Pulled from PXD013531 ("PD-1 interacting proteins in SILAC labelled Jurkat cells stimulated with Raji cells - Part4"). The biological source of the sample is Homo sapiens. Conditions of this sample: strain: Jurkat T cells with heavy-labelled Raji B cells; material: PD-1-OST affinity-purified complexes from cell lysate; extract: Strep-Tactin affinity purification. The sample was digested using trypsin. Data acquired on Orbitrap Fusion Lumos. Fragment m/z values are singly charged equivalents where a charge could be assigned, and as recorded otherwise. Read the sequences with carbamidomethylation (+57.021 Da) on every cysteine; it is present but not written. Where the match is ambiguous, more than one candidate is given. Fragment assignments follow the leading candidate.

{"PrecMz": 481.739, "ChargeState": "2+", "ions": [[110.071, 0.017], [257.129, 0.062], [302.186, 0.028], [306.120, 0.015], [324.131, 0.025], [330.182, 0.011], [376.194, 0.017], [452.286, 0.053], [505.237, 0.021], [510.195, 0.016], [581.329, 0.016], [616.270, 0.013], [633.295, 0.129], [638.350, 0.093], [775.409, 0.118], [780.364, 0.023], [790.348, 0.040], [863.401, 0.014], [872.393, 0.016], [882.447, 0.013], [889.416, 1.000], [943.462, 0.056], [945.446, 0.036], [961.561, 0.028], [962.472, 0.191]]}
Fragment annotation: nothing assigned
Best match: unassigned